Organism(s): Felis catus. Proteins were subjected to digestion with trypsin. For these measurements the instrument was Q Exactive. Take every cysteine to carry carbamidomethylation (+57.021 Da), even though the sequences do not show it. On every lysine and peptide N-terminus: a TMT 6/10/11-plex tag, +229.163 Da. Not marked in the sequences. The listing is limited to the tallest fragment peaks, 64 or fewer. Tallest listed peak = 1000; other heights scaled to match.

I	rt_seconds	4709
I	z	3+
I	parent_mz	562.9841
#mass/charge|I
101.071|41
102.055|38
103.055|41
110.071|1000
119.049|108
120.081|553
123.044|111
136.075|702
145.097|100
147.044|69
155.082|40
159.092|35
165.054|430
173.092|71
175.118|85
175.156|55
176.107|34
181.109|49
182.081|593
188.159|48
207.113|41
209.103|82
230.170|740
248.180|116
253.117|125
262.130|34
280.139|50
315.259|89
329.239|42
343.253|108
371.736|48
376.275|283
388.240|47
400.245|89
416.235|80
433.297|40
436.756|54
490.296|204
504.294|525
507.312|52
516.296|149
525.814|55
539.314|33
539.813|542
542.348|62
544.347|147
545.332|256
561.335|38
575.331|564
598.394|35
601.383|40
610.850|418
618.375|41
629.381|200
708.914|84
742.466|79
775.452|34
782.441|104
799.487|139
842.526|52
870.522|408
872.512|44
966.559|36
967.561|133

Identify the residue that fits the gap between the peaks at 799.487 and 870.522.
The peaks are 71.035 apart, matching alanine (A) with residue mass 71.037.

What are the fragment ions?
182.08 y1 +Y, 253.12 y2 +A, 388.24 b2 +AS, 516.30 b4 +AG, 629.38 b5 +I, 742.47 b6 +L, 799.49 b7 +G, 870.52 b8 +A, 504.29 b9(2+) +H, 539.81 b10(2+) +A, 575.33 b11(2+) +A, 610.85 b12(2+) +A, 708.91 b14-H2O(2+), 601.38 a5, 842.53 a8, 145.10 internal TA-CO, 155.08 internal TA-H2O, 173.09 internal TA, 181.11 internal AH-CO, 209.10 internal AH, 280.14 internal AHA, 110.07 imm(H), 136.08 imm(Y), 230.17 whole tag

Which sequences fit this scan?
{"ASAGILGAHAAAITAY": "99%"}

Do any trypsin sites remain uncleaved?
None present.

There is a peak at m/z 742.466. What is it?
m/z 742.466 corresponds to b6, i.e. the first 6 residues (ASAGIL), charge 1+.

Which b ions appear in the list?
b2, b4, b5, b6, b7, b8, b9, b10, b11 and b12.

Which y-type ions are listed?
y1 and y2.